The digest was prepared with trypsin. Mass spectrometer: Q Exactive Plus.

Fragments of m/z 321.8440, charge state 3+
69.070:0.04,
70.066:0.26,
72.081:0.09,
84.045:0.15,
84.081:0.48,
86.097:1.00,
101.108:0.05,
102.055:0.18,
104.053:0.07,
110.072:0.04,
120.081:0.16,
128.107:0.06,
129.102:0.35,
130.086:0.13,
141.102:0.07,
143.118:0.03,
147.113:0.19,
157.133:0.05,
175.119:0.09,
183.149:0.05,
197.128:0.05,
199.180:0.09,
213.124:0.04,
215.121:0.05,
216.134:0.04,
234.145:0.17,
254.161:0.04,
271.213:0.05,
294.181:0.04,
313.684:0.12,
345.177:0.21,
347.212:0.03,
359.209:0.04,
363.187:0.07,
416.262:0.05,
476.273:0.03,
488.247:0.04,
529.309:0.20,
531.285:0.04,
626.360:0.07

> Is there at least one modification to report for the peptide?
No reportable modification.

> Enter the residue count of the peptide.
The peptide is 8 residues long.

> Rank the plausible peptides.
1. KVMELESK (confidence 99%)

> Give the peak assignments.
72.081 -> Imm-V, 84.045 -> Imm-E-18, 84.081 -> Imm-K-17, 86.097 -> Imm-L/I, 101.108 -> a1, 102.055 -> Imm-E, 104.053 -> Imm-M, 129.102 -> y1-18, 130.086 -> y1-17, 147.113 -> y1, 216.134 -> y2-18, 234.145 -> y2, 345.177 -> y3-18, 359.209 -> b3, 363.187 -> y3, 476.273 -> y4, 488.247 -> b4